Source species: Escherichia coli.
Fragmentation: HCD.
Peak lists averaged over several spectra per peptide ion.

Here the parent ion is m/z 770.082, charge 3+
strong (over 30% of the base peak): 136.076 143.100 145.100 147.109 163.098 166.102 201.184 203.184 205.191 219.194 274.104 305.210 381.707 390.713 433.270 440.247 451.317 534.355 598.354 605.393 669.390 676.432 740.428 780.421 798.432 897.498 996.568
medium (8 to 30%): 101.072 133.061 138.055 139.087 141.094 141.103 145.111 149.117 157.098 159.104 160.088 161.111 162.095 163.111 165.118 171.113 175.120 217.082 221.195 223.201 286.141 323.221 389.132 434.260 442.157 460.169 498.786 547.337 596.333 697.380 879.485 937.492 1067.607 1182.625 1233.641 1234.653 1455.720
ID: (itraq8)-QYTTVVADTGDIAAM(ox)K(itraq8)
Confidence: 99%
Next best: none
Modified residues: an iTRAQ 8-plex tag on the N-terminus, oxidation on M15 and an iTRAQ 8-plex tag on K16; Elemental formula: C86[13C]14H166N24[15N]2O33S; Share of listed intensity explained: 46%; Bonds covered: 13 of 15; Source protein: Transaldolase B (talB, P0A870); Organism: Escherichia coli; Stretches of unproven order: T9-D11
What each peak is: imm Q at 101.07 | imm Y at 136.08 | DTG internal at 274.10 | VAD internal at 286.14 | whole tag at 305.21 | DTGD internal at 389.13 | b1 at 433.27 | y1 at 451.32 | y2-CH4SO at 534.36 | b2 at 596.33 | y2 at 598.35 | y3-CH4SO at 605.39 | y3 at 669.39 | y4-CH4SO at 676.43 | b3 at 697.38 | y4 at 740.43 | b4-H2O at 780.42 | b4 at 798.43 | b5-H2O at 879.49 | b5 at 897.50 | b6 at 996.57 | b7 at 1067.61 | b8 at 1182.63 | b11 at 1455.72